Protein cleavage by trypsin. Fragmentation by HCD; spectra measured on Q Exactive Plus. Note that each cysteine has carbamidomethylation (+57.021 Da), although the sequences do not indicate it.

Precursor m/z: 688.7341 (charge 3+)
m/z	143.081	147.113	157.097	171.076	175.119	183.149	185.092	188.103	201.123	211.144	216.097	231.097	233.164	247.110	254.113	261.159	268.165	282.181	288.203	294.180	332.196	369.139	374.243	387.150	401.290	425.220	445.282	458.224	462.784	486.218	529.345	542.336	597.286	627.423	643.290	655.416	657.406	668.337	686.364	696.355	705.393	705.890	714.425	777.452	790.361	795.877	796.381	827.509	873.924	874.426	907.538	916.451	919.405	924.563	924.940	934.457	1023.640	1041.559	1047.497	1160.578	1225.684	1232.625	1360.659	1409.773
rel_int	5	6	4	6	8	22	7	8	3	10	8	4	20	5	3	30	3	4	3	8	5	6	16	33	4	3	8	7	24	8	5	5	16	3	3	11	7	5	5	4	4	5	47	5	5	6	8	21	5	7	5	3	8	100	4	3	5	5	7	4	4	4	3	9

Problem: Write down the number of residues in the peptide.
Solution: Residues: 19.

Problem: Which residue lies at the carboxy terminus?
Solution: Arginine (R).

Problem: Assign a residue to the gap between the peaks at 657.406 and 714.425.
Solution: Subtraction gives 57.019, which matches the residue mass of glycine (G) (57.021).

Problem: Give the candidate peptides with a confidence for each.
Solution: LFLAPLPSSDVPLGQQLLR
Assignment confidence: 99%

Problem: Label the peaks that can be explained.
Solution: 157.097 (int PS-CO); 175.119 (y1); 183.149 (int PL-CO); 185.092 (int PS); 211.144 (int PL); 233.164 (a2); 261.159 (b2); 268.165 (int PLG); 282.181 (int LAP); 288.203 (y2); 332.196 (int FLA); 374.243 (b3); 387.150 (int PSSD); 401.290 (y3); 445.282 (b4); 462.784 (y8(2+)); 486.218 (int PSSDV); 529.345 (y4); 542.336 (b5); 597.286 (int PLPSSD); 627.423 (a6); 655.416 (b6); 657.406 (y5); 705.393 (y13(2+)); 705.890 (y13(2+) 13C); 714.425 (y6); 827.509 (y7); 907.538 (y8-NH3); 924.563 (y8); 1041.559 (b10); 1225.684 (y11); 1409.773 (y13)
Probably co-isolated: NTTGVTEEALKEFSMMFK [z=3] - 147.113 (y1); 216.097 (b2); 294.180 (y2); 425.220 (y3); 643.290 (y5); 790.361 (y6); 919.405 (y7); 1047.497 (y8); 1160.578 (y9); 1360.659 (y11)